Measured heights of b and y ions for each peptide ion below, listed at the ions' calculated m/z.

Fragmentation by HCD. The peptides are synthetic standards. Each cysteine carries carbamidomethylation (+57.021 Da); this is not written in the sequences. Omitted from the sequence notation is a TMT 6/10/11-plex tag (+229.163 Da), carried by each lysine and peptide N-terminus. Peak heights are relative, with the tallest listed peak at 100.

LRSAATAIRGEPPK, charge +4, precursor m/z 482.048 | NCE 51
237.17[10] y2^2
250.18[20] b2^2
285.69[7] y3^2
293.70[7] b3^2
343.25[23] b1
364.73[8] b5^2
376.28[96] y1
390.58[4] b9^3
415.26[46] b6^2
450.78[49] b7^2
452.60[6] b11^3
473.33[100] y2
484.95[4] b12^3
507.32[12] b8^2
513.32[4] y7^2
528.31[3] y13^3
570.38[36] y3
599.36[6] y9^2
634.88[4] y10^2
670.40[10] y11^2
678.40[3] b11^2
728.46[3] b5
900.55[13] b7

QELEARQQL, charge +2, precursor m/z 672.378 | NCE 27
260.16[10] y2
358.23[32] b1
388.22[8] y3
478.77[34] b6^2
487.27[42] b2
542.80[19] b7^2
600.36[18] b3
606.83[47] b8^2
615.36[100] y5
729.40[100] b4
744.40[10] y6
800.44[12] b5
857.48[21] y7
956.54[7] b6
986.53[17] y8

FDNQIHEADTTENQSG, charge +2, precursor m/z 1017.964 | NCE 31
291.13[6] y3
377.24[7] b1
405.17[10] y4
492.27[47] b2
592.80[38] b8^2
606.31[7] b3
650.31[100] b9^2
700.84[27] b10^2
734.37[69] b4
751.36[11] b11^2
815.88[47] b12^2
847.45[98] b5
872.90[74] b13^2
936.93[50] b14^2
984.51[58] b6
1113.55[43] b7
1184.59[21] b8
1188.48[9] y11
1299.62[29] b9
1400.66[6] b10
1501.71[5] b11

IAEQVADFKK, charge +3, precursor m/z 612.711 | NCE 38
343.25[25] b1
367.27[3] y2^2
376.28[16] y1
414.29[13] b2
440.80[100] y3^2
498.32[7] y4^2
533.84[10] y5^2
543.33[17] b3
583.37[9] y6^2
647.40[13] y7^2
671.39[20] b4
711.92[11] y8^2
730.93[6] b9^2
733.53[3] y2
747.44[37] y9^2
770.46[9] b5
841.50[67] b6
880.60[5] y3
956.53[24] b7
995.63[4] y4
1066.67[6] y5
1165.73[2] y6
1293.79[1] y7

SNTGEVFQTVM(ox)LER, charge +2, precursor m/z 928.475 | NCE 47
175.12[95] y1
304.16[11] y2
317.20[33] b1
417.25[13] y3
431.25[27] b2
532.29[17] b3
589.31[24] b4
634.32[1] y10^2
718.36[100] b5
817.43[45] b6
964.49[15] b7
1092.55[6] b8
1193.60[2] b9

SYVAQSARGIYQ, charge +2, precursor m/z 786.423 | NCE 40
147.08[45] y1
310.14[59] y2
317.20[96] b1
480.27[98] b2
546.80[30] b8^2
575.31[23] b9^2
579.33[100] b3
631.86[28] b10^2
636.35[9] y5
650.37[71] b4
707.38[17] y6
713.39[26] b11^2
778.43[69] b5
794.42[30] y7
865.46[43] b6
922.47[19] y8
936.50[22] b7
993.51[77] y9
1092.58[37] y10
1255.64[43] y11

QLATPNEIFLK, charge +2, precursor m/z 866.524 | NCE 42
358.23[100] b1
376.28[51] y1
471.31[61] b2
489.36[28] y2
542.35[60] b3
636.43[28] y3
643.40[36] b4
749.51[7] y4
854.49[4] b6
878.55[4] y5
983.54[8] b7
992.60[2] y6
1089.65[9] y7
1096.62[3] b8
1190.70[2] y8
1243.69[1] b9

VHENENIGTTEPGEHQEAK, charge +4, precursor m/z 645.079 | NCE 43
233.65[36] b2^2
298.17[44] b3^2
329.24[65] b1
355.20[100] b4^2
376.28[39] y1
419.72[76] b5^2
421.24[33] y5^2
447.31[56] y2
466.30[87] b2
476.74[51] b6^2
485.76[3] y6^2
514.27[8] y7^2
533.28[5] b7^2
561.79[1] b8^2
562.80[76] y8^2
576.36[56] y3
595.34[33] b3
627.32[1] y9^2
677.84[1] y10^2
704.41[43] y4
709.38[13] b4
756.88[4] y12^2
838.43[9] b5
841.47[16] y5
952.47[12] b6
1027.54[4] y7
1124.59[16] y8

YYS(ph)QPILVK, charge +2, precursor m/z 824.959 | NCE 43
376.28[86] y1
393.23[100] b1
475.34[43] y2
556.30[30] b2
588.43[34] y3
701.51[5] y4
798.57[23] y5
926.62[1] y6

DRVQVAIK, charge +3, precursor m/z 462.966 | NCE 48
251.15[46] b2^2
300.69[9] b3^2
345.20[59] b1
364.72[43] b4^2
376.28[100] y1
414.25[11] b5^2
449.77[9] b6^2
489.36[35] y2
501.30[14] b2
560.40[30] y3
600.37[41] b3
659.47[5] y4
728.43[16] b4
827.49[11] b5

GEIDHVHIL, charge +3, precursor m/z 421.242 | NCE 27
132.10[11] y1
245.19[10] y2
309.69[6] y5^2
367.20[3] y6^2
382.24[4] y3
391.21[25] b5^2
416.23[13] b2
440.74[20] b6^2
481.31[3] y4
509.27[100] b7^2
529.32[6] b3
565.81[9] b8^2
618.37[3] y5
644.35[20] b4
733.40[2] y6
781.40[10] b5
880.47[30] b6

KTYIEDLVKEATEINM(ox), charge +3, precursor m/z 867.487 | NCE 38
166.05[27] y1
280.10[34] y2
344.74[6] b2^2
393.18[5] y3
426.27[25] b3^2
482.82[15] b4^2
547.34[18] b5^2
587.43[10] b1
604.85[100] b6^2
661.39[31] b7^2
688.48[5] b2
710.93[16] b8^2
851.54[5] b3
889.56[21] b9^2
954.08[27] b10^2
964.62[6] b4
989.60[17] b11^2
1040.12[16] b12^2
1093.67[5] b5
1104.64[43] b13^2
1161.18[5] b14^2
1208.69[18] b6
1218.20[3] b15^2
1321.78[4] b7
1420.85[6] b8

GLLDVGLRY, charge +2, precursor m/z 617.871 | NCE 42
182.08[2] y1
287.19[14] b1
338.18[4] y2
400.28[21] b2
451.27[1] y3
508.29[4] y4
513.36[14] b3
527.33[3] b8^2
607.36[55] y5
628.39[100] b4
722.38[4] y6
727.46[11] b5
784.48[37] b6
835.47[3] y7
897.56[6] b7
948.55[2] y8